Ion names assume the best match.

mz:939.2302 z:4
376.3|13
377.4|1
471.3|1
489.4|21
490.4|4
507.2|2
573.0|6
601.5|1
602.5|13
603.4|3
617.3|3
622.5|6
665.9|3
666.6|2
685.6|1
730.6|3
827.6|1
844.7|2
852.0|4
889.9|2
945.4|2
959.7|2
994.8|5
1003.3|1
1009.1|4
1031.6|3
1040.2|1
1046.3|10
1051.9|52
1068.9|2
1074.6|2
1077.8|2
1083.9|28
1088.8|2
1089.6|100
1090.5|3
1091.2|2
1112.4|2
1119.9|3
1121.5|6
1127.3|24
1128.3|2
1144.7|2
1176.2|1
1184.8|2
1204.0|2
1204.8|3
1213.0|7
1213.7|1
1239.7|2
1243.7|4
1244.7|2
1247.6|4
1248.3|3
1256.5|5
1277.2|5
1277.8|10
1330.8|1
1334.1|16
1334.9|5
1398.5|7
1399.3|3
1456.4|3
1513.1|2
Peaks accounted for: y1 at 376.3, y1 isotope at 377.4, y2 at 489.4, y2 isotope at 490.4, y3 at 602.5, y3 isotope at 603.4, b4 at 617.3, y4 at 730.6, y6 at 959.7, b18^2+ at 994.8, b8 at 1031.6, b20^2+ at 1119.9, b9 at 1144.7, b10 at 1243.7, b10 isotope at 1244.7, y20^2+ at 1256.5, b22^2+ at 1277.2, b23^2+ at 1334.1, b24^2+ at 1398.5
Shortlist:
  [TMT6plex]-QDGSPSTELVSGGSDNQVIHWEIEDNQLLK[TMT6plex] (confident)
Mods: a TMT 6/10/11-plex tag on the N-terminus and a TMT 6/10/11-plex tag on K30
Chemical formula: C156[13C]8H259N41[15N]2O57
Precursor mass error: +0.5 ppm
Backbone bonds with an ion: 13 of 29
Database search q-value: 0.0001
Protein's organism: Homo sapiens
Measured neutral mass: 3752.892 Da

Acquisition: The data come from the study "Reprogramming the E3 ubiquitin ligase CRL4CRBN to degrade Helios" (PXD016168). This one is from Homo sapiens. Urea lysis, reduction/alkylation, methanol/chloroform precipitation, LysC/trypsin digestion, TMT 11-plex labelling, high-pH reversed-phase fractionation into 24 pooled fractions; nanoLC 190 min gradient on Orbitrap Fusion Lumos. Experimental condition: run type: fraction series; strain: Jurkat; material: cells; health: T-cell acute lymphoblastic leukemia cell line; time: 4 hours; tmt channels: vehicle (DMSO) x3, ALV1 1 µM, ALV2 1 µM; fraction: 17. Proteolytic enzyme: trypsin. Precursors were fragmented using CID; instrument: Orbitrap Fusion Lumos. Fragments were measured at unit resolution, so match them within 0.5 m/z.